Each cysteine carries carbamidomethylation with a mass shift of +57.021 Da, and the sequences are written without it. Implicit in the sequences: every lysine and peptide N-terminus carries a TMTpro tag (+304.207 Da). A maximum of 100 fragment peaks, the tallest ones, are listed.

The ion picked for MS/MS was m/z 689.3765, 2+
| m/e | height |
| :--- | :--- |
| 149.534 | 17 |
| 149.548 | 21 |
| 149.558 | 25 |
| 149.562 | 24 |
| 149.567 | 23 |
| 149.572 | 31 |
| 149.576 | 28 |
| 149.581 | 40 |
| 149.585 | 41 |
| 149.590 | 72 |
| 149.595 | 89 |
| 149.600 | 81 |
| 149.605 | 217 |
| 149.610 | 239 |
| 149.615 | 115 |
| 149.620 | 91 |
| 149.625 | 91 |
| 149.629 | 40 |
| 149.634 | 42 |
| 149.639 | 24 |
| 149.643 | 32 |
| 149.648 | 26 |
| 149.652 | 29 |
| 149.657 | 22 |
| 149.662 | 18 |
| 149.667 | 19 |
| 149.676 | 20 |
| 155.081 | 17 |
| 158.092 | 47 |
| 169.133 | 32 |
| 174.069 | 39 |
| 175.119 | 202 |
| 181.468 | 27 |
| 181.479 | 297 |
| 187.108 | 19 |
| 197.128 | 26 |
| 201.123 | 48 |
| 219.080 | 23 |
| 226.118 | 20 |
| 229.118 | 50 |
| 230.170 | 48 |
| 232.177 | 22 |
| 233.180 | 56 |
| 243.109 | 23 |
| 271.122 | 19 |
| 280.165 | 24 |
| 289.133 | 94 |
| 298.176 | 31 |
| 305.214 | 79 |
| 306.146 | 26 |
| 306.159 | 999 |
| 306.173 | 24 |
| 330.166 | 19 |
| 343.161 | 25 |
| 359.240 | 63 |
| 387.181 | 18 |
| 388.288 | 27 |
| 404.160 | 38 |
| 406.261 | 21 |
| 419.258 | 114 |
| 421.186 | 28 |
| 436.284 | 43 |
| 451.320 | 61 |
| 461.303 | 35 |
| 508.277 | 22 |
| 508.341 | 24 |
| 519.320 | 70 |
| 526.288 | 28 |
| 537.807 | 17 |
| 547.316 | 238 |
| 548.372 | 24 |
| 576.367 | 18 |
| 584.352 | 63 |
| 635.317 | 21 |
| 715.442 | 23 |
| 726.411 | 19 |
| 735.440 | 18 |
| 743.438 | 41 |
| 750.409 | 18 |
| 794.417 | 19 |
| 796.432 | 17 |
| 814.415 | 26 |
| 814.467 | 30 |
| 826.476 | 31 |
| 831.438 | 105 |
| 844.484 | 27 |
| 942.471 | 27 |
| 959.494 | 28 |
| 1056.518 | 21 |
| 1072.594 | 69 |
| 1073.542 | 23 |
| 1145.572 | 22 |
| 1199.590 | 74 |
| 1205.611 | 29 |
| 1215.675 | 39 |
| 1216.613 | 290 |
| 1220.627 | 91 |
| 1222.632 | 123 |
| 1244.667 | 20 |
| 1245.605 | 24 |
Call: NQPVTLDMR (confidence 99%)
Molecular formula: C52[13C]7H101N15[15N]2O18S
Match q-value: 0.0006
Measured neutral mass: 1376.738 Da
Order not shown by the fragments: P3-V4
Ions assigned: [(158.092, "y1-NH3"), (175.119, "y1"), (280.165, "internal PVT-H2O"), (289.133, "y2-NH3"), (298.176, "internal PVT"), (305.214, "intact tag"), (306.159, "y2"), (330.166, "internal TLD"), (404.160, "y3-NH3"), (419.258, "b1"), (421.186, "y3"), (519.320, "a2"), (526.288, "internal PVTLD"), (547.316, "b2"), (635.317, "y5"), (715.442, "a4"), (726.411, "b4-NH3"), (743.438, "b4"), (814.415, "y7-NH3"), (826.476, "b5-H2O"), (831.438, "y7"), (844.484, "b5"), (942.471, "y8-NH3"), (959.494, "y8"), (1072.594, "b7")]

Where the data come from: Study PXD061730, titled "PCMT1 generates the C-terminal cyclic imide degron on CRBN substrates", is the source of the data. Species listed for the study: Homo sapiens and Mus musculus. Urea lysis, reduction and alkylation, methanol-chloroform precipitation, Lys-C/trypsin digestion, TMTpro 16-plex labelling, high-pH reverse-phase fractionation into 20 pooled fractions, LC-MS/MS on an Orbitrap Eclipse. Sample conditions: run type: fraction series; material: hippocampus; tmt channels: wild type and Crbn knockout mice (4 each); fraction: 4. Proteins were cut into peptides with trypsin. The instrument in this experiment was Orbitrap Eclipse; ions were fragmented by HCD.